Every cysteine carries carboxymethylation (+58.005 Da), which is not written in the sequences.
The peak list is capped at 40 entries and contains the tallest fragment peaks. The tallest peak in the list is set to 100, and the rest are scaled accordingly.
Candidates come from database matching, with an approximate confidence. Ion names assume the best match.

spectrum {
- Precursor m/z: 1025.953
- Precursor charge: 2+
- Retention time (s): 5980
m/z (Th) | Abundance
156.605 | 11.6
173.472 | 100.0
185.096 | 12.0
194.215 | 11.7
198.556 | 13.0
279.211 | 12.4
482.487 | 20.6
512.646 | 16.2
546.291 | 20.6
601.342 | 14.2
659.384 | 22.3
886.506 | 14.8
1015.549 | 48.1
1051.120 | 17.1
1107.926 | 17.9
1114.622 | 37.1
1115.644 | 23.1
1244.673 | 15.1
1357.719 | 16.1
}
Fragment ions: {"546.291": "y4", "659.384": "y5 +I", "886.506": "y7 +NI", "1015.549": "y8 +E", "1114.622": "y9 +V", "1357.719": "y11 +NE"}
Peptide call: LECCENEVENIIEEIR 0.90
Elemental formula: C83H135N21O35S2
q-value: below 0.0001
From protein: NEDD8 ultimate buster 1 (Nub1, P54729)
Protein positions: 49-64
Taxon: Mus musculus
Measured neutral mass: 2049.891 Da
Order taken from the database: L1-E5, N6-E7, N10-I11, E13-R16

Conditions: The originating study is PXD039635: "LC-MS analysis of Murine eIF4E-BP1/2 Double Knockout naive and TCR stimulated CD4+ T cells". Species sampled: Mus musculus. The sample: material: CD4+ T cells. Protease for the digest: trypsin. The measurements were made on Orbitrap Fusion.